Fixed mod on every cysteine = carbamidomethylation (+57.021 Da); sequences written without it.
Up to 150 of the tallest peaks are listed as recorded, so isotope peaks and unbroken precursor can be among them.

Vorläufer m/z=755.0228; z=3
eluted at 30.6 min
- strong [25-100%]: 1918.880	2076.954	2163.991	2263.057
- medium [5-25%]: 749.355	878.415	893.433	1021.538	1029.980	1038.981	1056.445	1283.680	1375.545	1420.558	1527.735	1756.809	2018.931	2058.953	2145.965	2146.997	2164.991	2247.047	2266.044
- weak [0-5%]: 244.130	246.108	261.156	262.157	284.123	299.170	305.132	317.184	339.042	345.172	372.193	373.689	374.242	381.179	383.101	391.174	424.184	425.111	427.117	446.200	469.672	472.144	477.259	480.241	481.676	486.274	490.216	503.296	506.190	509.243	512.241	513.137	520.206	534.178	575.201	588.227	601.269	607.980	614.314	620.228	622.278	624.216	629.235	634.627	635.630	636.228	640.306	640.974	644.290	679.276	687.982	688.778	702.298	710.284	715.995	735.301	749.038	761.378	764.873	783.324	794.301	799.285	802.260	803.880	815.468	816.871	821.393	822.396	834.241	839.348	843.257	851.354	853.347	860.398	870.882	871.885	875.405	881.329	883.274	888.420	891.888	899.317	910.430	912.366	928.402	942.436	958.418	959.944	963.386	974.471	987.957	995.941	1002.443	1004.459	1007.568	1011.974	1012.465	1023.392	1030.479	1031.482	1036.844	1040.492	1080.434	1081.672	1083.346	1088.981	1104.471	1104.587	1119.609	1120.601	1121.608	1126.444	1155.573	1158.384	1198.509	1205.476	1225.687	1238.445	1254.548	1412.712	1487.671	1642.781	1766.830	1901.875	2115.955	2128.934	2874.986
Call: VSGTYNNDEYVKFNEELNK [almost certain]
Elemental formula: C99H147N25O36
Calculated mass: 2262.0441 Da
Explained intensity: 61%
Bond coverage: 14 of 18
Protein's organism: Flavobacterium johnsoniae
Observed mass: 2262.047 Da
Fragment matches: y2 (261.156), y3 (374.242), y6^2 (373.689), y7 (893.433), y8 (1021.538), y10 (1283.680), y11 (1412.712), y12 (1527.735), y13^2 (821.393), y14^2 (878.415), y15 (1918.880), y15^2 (959.944), y17 (2076.954), y17^2 (1038.981), y18 (2163.991), b3 (244.130), b4 (345.172), b6 (622.278), b8 (851.354), y5-18 (614.314), y15-17 (1901.875), y17-18 (2058.953), y17-18^2 (1029.980), y18-18 (2145.965), b10-17 (1126.444), a4 (317.184), p-17^3 (749.355), p (2263.057), SGT internal (246.108), FNEE internal (520.206), y2 M+1 (262.157), y17-18^2 M+1 (1030.479), y18 M+1 (2164.991)

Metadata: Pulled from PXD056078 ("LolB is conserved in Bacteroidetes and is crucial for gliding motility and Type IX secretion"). Species sampled: Flavobacterium johnsoniae. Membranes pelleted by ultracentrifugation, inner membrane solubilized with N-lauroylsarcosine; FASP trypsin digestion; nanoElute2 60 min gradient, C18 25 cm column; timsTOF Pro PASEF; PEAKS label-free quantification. The proteins were cleaved with trypsin. The instrument used was timsTOF Pro.